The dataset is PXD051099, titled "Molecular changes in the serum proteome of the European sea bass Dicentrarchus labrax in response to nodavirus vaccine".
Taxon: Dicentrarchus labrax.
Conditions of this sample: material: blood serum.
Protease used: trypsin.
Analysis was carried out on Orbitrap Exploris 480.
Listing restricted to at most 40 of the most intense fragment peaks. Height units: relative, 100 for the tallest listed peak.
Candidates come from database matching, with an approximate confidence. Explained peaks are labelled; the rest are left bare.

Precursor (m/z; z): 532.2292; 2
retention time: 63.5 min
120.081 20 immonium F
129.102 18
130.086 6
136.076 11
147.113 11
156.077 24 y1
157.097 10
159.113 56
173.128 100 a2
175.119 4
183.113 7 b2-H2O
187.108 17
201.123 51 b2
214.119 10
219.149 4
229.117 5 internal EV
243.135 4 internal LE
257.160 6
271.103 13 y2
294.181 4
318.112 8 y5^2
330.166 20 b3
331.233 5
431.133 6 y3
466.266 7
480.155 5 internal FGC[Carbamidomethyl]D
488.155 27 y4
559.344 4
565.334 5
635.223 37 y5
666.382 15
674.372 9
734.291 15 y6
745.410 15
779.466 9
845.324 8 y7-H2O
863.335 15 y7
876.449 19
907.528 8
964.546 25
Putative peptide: SLEVFGC[Carbamidomethyl]DH, almost certain, 99%
Modified residues: carbamidomethylation on C7
Formula: C45H66N12O16S
Calculated monoisotopic mass: 1062.4440 Da
Precursor error: -0.2 ppm
Intensity explained: 57%
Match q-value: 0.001
Neutral mass: 1062.444 Da
Peptide ends: one end was not made by the enzyme